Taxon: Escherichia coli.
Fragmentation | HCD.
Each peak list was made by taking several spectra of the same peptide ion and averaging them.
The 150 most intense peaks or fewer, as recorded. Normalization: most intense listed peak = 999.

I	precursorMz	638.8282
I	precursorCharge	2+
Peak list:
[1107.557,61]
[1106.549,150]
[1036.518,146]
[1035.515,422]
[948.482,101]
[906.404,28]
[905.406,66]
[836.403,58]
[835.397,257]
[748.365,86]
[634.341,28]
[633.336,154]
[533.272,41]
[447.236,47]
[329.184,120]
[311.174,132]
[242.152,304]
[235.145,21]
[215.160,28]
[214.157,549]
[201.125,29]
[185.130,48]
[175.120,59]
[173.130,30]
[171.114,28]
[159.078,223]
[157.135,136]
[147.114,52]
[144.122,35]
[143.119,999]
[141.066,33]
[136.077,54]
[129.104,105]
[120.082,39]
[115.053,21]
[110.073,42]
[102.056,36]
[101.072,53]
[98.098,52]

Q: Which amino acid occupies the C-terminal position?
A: That is arginine (R).

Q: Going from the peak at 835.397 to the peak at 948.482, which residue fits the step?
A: The step is 113.085; leucine or isoleucine (L/I) has residue mass 113.084 and matches it.

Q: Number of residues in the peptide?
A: A total of 12 residues.

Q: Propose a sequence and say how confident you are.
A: [Carbamidomethyl]-IASLSDSVSNAR [99%]

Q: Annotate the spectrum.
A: y1 = 175.120; y4 = 447.236; y6 = 633.336; y7 = 748.365; y8 = 835.397; y9 = 948.482; y10 = 1035.515; y11 = 1106.549; b1 = 171.114; b2 = 242.152; b3 = 329.184; b3-18 = 311.174; a1 = 143.119; a2 = 214.157; internal AS-18 = 141.066; internal AS = 159.078; internal SL-28 = 173.130; internal SL = 201.125; a1 iso1 = 144.122; a2 iso1 = 215.160; y6 iso1 = 634.341; y8 iso1 = 836.403; y10 iso1 = 1036.518; y11 iso1 = 1107.557